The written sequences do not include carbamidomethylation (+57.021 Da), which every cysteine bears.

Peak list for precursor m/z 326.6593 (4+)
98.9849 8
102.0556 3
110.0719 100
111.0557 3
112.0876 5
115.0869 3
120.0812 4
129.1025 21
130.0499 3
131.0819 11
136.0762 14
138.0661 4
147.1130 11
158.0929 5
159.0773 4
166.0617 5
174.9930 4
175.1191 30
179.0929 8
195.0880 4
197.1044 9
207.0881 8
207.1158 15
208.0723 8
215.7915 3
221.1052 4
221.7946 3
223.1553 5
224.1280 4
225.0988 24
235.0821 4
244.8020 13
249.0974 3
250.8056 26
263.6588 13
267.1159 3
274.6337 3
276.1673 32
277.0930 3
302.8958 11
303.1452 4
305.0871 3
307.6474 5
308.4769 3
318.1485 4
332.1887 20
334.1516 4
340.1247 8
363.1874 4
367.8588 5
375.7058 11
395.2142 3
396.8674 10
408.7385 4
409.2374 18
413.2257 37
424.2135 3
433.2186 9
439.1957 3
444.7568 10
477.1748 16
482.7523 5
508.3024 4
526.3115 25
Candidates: {"DSHVDSHLHTR": 0.99}
PTMs: none; Formula: C53H82N20O19; Monoisotopic mass: 1302.6065 Da; Precursor mass error: +1.2 ppm; Cleavages seen: 10 of 10; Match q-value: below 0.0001; From protein: Aminomethyltransferase, mitochondrial (Amt, Q8CFA2); Position in protein: 63-73; Species: Mus musculus
Peak labels:
175.1191  y1
276.1673  y2
413.2257  y3
207.1158  y3²⁺
526.3115  y4
263.6588  y4²⁺
332.1887  y5²⁺
221.7946  y5³⁺
375.7058  y6²⁺
250.8056  y6³⁺
433.2186  y7²⁺
482.7523  y8²⁺
367.8588  y9³⁺
396.8674  y10³⁺
340.1247  b3
439.1957  b4
158.0929  y1-NH3
395.2142  y3-H2O
508.3024  y4-H2O
424.2135  y7-H2O²⁺
197.1044  int. SH-CO
207.0881  int. SH-H2O
225.0988  int. SH
110.0719  H immonium
112.0876  R-NH3 immonium

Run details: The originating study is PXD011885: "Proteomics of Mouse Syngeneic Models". This sample is of Mus musculus origin. Ten commonly used mouse syngeneic tumor models were characterised by proteomics, alongside genomics and transcriptomics, to compare them with human tumors for immuno-oncology model selection. Cells grown in vitro and tumors grown in immunocompetent strain-matched mice were split into membrane-enriched and soluble fractions. These runs are membrane fractions, one per model. The digesting enzyme was trypsin. Fragmentation: HCD; instrument: Q Exactive.